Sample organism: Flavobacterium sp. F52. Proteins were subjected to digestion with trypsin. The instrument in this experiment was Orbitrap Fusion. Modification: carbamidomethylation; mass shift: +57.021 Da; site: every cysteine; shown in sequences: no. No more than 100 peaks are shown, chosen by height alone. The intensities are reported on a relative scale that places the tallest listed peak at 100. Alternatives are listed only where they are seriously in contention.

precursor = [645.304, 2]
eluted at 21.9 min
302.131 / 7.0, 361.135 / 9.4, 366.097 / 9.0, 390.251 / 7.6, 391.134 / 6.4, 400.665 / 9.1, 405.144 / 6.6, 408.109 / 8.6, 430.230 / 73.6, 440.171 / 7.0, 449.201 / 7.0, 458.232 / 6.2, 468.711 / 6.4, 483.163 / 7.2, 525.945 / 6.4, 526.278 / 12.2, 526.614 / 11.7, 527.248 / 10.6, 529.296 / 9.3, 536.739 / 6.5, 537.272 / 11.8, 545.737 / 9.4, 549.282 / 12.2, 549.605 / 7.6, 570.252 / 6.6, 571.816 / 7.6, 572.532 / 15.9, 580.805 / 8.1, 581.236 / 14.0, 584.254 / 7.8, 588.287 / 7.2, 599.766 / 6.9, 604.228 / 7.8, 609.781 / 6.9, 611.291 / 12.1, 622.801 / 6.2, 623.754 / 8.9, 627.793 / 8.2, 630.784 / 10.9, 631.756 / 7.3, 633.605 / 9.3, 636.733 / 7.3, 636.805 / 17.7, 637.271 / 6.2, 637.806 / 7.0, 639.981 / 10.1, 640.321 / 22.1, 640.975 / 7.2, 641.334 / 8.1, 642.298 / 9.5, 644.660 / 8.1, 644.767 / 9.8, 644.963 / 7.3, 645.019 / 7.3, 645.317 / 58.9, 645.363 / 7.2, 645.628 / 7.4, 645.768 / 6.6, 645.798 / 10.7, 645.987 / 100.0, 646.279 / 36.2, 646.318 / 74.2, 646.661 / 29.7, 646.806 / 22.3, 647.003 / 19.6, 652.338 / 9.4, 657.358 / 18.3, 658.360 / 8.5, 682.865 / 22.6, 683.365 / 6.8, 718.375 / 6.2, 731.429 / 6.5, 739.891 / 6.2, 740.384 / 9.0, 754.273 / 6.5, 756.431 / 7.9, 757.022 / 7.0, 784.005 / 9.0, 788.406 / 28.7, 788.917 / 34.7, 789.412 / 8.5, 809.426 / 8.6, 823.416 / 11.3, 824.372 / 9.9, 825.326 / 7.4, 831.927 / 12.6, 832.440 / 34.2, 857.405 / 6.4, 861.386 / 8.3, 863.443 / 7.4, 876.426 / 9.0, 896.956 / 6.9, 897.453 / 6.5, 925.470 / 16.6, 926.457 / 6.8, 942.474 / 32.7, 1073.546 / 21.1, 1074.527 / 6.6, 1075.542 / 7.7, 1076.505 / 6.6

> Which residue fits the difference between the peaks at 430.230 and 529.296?
The gap equals 99.066 and corresponds to valine (V), which has a residue mass of 99.068.

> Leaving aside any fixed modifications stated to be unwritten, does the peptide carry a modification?
None.

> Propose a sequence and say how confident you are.
#1 DTMGEVQVPADK, probability 0.99

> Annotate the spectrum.
405.144 -> b4; 430.230 -> y4; 529.296 -> y5; 537.272 -> y10²⁺; 636.805 -> p-NH3²⁺; 640.321 -> y6-NH3; 657.358 -> y6; 658.360 -> y6+i; 756.431 -> y7; 925.470 -> y9-NH3; 942.474 -> y9; 1073.546 -> y10

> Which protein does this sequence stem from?
Fumarate hydratase class II (fumC, A0ABY0LU02, Flavobacterium anhuiense), residues 8 to 19.

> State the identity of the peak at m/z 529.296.
That peak, m/z 529.296, is y5: the last 5 residues (VPADK), charge 1+.